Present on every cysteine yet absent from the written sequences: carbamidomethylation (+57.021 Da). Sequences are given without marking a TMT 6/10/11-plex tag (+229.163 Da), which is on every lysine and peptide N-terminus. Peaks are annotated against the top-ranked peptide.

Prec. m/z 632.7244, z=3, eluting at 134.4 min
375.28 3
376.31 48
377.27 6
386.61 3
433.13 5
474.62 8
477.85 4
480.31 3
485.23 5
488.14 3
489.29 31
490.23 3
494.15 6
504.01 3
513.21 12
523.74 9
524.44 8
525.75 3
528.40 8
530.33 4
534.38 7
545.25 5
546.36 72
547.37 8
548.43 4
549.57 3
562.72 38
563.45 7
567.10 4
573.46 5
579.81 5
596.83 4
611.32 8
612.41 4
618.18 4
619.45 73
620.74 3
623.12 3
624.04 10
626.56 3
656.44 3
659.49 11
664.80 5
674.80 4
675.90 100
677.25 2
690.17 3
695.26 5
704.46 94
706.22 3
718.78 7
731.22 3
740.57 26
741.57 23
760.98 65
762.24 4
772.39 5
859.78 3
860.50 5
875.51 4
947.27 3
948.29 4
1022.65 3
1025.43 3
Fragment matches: 376.31: y1 +K | 489.29: y2 +L | 546.36: y3 +G | 659.49: y4 +L | 485.23: b3 +SPA | 1025.43: b9 | 513.21: b9++ | 562.72: b10++ +V | 619.45: b11++ +L | 675.90: b12++ +L | 704.46: b13++ +G | 760.98: b14++ +L | 377.27: y1 M+1 | 490.23: y2 M+1 | 547.37: y3 M+1
Peptide matches: {"SPAPLSDGAVLLGLK": "99%"}
Formula: C81[13C]8H152N18[15N]2O24; Calculated mass: 1895.1497 Da; Precursor error: +0.9 ppm; Bonds covered: 7 of 14; From protein: Choline-binding surface protein A (PAPYR_7693, A0ABQ8UF18); Residues: 1056-1070; Species: Paratrimastix pyriformis; Residues the ladder does not order: S1-A3, P4-A9

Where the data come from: The material is from Paratrimastix pyriformis. Experimental condition: material: cells; tmt channels: differential centrifugation subcellular fractions (LOPIT). Proteolytic enzyme: trypsin. Recorded with CID fragmentation (instrument: Orbitrap Fusion). Fragment m/z values are accurate only to about 0.5.